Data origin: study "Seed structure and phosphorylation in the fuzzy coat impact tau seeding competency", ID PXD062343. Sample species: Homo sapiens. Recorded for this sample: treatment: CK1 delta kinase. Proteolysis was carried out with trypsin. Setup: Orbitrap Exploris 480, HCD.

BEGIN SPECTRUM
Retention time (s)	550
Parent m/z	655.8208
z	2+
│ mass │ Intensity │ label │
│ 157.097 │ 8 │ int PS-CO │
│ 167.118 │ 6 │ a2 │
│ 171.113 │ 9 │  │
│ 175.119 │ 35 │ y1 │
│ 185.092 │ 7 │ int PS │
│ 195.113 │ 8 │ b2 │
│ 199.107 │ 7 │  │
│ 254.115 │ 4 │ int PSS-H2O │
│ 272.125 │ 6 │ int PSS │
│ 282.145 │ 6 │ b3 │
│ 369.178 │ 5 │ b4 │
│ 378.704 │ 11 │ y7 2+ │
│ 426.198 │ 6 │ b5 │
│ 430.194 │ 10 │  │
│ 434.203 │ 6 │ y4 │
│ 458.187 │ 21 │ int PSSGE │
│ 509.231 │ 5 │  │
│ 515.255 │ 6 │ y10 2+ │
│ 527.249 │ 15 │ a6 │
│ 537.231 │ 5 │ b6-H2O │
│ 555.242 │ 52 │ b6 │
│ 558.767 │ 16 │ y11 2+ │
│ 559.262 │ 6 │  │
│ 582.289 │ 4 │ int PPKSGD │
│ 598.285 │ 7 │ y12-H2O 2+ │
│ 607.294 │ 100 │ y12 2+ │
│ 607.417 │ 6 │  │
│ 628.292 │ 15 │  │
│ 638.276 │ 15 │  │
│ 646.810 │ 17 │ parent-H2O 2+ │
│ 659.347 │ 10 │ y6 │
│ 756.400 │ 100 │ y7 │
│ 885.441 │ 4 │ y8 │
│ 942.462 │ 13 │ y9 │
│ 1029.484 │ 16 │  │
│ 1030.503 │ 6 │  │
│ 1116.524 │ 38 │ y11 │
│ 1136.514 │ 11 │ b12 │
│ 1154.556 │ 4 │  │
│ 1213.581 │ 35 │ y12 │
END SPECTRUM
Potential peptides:
1. PPSSGEPPKSGDR (0.99)
Modifications: none
Molecular formula: C54H87N17O21
Backbone bonds with an ion: 9 of 12
Organism: Homo sapiens
Specificity: one end was not made by the enzyme
Residues the ladder does not order: P8-K9, S10-D12